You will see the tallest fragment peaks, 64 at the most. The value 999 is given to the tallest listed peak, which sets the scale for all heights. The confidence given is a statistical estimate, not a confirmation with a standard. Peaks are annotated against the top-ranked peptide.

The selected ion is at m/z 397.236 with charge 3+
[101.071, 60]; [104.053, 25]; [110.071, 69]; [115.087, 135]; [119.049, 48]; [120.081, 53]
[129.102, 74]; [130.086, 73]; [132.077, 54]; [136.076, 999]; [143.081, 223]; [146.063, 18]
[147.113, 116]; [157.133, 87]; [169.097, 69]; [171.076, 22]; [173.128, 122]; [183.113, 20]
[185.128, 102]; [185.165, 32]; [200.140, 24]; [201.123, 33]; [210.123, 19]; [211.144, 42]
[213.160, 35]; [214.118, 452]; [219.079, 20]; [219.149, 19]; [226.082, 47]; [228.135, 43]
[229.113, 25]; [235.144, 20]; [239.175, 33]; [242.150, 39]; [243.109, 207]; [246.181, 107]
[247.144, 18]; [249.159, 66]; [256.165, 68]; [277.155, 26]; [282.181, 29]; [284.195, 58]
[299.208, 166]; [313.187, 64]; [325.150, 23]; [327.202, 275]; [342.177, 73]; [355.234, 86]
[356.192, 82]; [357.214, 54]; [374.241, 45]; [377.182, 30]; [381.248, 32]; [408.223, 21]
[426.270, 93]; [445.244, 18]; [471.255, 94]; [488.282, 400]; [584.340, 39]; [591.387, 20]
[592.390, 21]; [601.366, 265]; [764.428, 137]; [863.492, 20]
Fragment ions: 147.113 y1 +K | 246.181 y2 +V | 374.241 y3 +Q | 488.282 y4 +N | 601.366 y5 +L | 764.428 y6 +Y | 863.492 y7 +V | 143.081 b2 +AA | 214.118 b3 +A | 327.202 b4 +L | 426.270 b5 +V | 129.102 y1-H2O | 130.086 y1-NH3 | 357.214 y3-NH3 | 471.255 y4-NH3 | 584.340 y5-NH3 | 115.087 a2 | 299.208 a4 | 157.133 int(AL-CO) | 185.128 int(AL) | 185.165 int(LV-CO) | 200.140 int(LN-CO) | 213.160 int(LV) | 228.135 int(LN) | 243.109 int(NQ) | 249.159 int(YL-CO) | 256.165 int(AAL) | 277.155 int(YL) | 284.195 int(ALV) | 342.177 int(NQV) | 355.234 int(AALV) | 356.192 int(LNQ) | 101.071 Imm-Q | 136.076 Imm-Y
Proposed peptides:
1. AAALVYLNQVK - confident, 99%
Modifications: none
Chemical formula: C55H92N14O15
Calculated monoisotopic mass: 1188.6867 Da
Protein's organism: Danio rerio

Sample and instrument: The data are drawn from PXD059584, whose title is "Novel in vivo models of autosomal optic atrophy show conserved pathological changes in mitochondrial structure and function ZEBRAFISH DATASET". Sample: Danio rerio. The study tests how loss of Opa1, the gene behind autosomal optic atrophy, affects mitochondrial proteins in vivo, using zebrafish opa1 crispant larvae. Heads of opa1 crispant and buffer-injected control larvae at about 123 hours post fertilisation were compared by label-free proteomics. Sample conditions: material: larval heads. The peptides result from digestion with trypsin. MS/MS acquired on Q Exactive. Note that fragments of known charge are reported as if singly charged.